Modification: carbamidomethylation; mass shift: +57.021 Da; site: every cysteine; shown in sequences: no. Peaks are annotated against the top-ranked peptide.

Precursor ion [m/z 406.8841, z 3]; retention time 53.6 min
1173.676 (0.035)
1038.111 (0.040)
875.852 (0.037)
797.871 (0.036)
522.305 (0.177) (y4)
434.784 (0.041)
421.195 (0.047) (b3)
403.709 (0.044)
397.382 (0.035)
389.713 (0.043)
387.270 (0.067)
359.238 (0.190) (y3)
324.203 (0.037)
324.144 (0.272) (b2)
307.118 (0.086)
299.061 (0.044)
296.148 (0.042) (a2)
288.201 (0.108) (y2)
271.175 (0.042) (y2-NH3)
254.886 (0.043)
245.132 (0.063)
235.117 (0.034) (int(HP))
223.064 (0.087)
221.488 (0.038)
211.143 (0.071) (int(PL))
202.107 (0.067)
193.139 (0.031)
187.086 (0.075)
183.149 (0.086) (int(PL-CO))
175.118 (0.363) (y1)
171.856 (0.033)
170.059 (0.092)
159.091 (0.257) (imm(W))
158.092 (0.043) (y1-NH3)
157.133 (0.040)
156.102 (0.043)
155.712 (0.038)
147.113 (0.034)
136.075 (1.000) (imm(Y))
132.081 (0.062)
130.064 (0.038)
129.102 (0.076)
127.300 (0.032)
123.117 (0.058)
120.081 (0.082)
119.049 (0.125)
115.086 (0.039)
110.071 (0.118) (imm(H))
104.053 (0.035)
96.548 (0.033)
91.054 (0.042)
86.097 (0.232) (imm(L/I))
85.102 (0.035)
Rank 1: WHPLYYAIR
Est. probability: 99%
Modified residues: none
Precursor error: -3.4 ppm
Cleavages seen: 6 of 8
Measured neutral mass: 1217.630 Da
Residues the ladder does not order: W1-H2, L4-Y5

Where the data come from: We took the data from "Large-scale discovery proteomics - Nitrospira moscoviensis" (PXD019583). Sample: Nitrospira moscoviensis. Protease: trypsin. Which instrument? Q Exactive.